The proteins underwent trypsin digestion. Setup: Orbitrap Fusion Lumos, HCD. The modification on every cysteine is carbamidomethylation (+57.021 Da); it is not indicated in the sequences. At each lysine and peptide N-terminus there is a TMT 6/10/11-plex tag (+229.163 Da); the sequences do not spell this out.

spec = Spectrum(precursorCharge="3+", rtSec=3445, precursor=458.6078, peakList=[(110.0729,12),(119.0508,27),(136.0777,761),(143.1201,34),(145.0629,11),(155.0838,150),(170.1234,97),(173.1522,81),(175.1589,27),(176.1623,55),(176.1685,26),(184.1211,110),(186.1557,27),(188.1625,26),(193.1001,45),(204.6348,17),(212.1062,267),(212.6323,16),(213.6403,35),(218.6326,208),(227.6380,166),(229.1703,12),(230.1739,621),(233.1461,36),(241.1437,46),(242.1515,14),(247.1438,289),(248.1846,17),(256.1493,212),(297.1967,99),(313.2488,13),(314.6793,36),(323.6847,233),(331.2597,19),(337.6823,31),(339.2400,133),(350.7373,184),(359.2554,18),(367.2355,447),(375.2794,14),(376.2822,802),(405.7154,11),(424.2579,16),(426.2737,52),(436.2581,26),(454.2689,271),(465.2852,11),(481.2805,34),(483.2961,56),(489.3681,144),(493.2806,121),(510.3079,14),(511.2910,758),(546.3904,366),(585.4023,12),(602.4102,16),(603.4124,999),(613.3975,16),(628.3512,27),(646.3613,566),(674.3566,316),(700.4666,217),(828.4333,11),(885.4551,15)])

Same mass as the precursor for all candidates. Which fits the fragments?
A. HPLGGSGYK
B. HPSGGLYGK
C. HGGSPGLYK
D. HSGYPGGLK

(D)
Match counts for b and y ions: 3 for A, 3 for B, 7 for C and 16 for D.

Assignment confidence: very high, 99%
Peak annotations: y4 = 603.4124, y1 = 376.2822, imm(Y) = 136.0777, b3 = 511.2910, tag ion = 230.1739, a4 = 646.3613, b1 = 367.2355, y3 = 546.3904, b4 = 674.3566, b3-H2O(2+) = 247.1438, b2 = 454.2689, PGG internal = 212.1062, y5 = 700.4666, b3(2+) = 256.1493, b2-H2O(2+) = 218.6326, y5(2+) = 350.7373, b2(2+) = 227.6380, PG internal = 155.0838, y2 = 489.3681, a1 = 339.2400, b3-H2O = 493.2806, b1(2+) = 184.1211, a3 = 483.2961, a2 = 426.2737, b4(2+) = 337.6823, b2-H2O = 436.2581, y1-NH3 = 359.2554, b7 = 885.4551, y4-H2O = 585.4023, imm(H) = 110.0729, b6-H2O(2+) = 405.7154, SG internal = 145.0629, b6 = 828.4333